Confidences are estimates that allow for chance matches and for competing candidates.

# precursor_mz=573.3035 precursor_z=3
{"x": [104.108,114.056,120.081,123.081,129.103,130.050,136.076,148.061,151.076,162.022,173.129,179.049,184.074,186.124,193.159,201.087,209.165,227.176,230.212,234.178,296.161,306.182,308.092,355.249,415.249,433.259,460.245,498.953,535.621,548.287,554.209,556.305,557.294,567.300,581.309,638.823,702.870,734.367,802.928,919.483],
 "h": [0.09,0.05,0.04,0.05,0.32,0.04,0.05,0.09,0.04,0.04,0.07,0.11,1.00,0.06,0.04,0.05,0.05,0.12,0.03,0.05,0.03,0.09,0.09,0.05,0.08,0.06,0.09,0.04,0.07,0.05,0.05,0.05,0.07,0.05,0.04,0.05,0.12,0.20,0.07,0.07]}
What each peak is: 148.061 y1 +E, 548.287 y4 +RLM, 734.367 y5 +W, 919.483 y7 +GK, 460.245 y7++, 581.309 y9++ +LE, 638.823 y10++ +D, 702.870 y11++ +K, 802.928 y13++ +SL, 535.621 y13+++, 114.056 b1 +(+42.01)-A, 201.087 b2 +S, 557.294 b5 +LKD, 130.050 y1-H2O, 296.161 b3-H2O, 567.300 prec-H2O+++
Best candidate: (+42.01)-ASLKDLEGKWRLME - 99%
Elemental formula: C76H124N20O23S
Precursor mass error: +1.0 ppm
Matched intensity: 30%
Backbone bonds with an ion: 9 of 13
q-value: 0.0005
Protein match: Fatty acid-binding protein 5 (Fabp5, Q05816)
Protein positions: 2-15
Protein's organism: Mus musculus
Observed mass: 1716.889 Da
Order not fixed by the main ion series: L6-E7, G8-K9, R11-M13

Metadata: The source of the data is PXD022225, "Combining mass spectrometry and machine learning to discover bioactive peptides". Sample source (organism): Mus musculus. Sample details: material: liver; strain: C57BL/KS; genotype: Lepr db/+; health: lean control; time: age 15 weeks. Proteolytic digestion was not part of the sample preparation. The peptide ions were fragmented by HCD.